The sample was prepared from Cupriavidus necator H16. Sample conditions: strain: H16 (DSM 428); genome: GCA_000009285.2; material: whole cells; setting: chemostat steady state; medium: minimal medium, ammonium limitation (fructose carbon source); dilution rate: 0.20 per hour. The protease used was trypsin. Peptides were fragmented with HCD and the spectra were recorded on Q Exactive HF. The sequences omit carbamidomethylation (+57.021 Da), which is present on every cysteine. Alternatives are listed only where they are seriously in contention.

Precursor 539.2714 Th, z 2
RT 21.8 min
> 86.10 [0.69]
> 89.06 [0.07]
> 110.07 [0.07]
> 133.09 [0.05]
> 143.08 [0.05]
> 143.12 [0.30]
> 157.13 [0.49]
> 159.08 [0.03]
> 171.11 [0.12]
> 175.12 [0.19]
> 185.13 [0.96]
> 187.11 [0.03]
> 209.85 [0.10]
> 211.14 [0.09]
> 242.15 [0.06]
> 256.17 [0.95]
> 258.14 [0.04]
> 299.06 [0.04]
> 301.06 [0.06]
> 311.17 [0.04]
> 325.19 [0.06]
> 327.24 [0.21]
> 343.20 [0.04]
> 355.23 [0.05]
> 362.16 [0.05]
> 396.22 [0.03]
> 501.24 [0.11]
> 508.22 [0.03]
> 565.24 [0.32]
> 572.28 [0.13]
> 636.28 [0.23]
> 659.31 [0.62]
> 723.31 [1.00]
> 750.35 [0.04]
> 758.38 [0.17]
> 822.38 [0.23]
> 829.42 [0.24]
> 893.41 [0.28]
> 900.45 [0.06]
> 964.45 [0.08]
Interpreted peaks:
y7 723.31
b2 185.13
b3 256.17
imm(L/I) 86.10
y7-CH4SO 659.31
a2 157.13
y5 565.24
int. AV-CO 143.12
y9 893.41
y9-CH4SO 829.42
y8 822.38
y6 636.28
a4 327.24
y1 175.12
y8-CH4SO 758.38
y6-CH4SO 572.28
int. AV 171.11
y5-CH4SO 501.24
y10 964.45
int. AAV 242.15
y10-CH4SO 900.45
int. AA 143.08
y7 2+ 362.16
b4 355.23
int. AVS 258.14
y4 508.22
int. VS 187.11
int. SA 159.08
Peptide call: LAAVSAGM[Oxidation]ADR
Reliability: confident
Molecular formula: C43H76N14O16S; Monoisotopic mass: 1076.5284 Da; Error: -0.2 ppm; Explained intensity: 92%; Protein: 5-methyltetrahydropteroyltriglutamate--homocysteine methyltransferase (metE, Q0K0V6); Species: Cupriavidus necator; Order taken from the database: M8-D10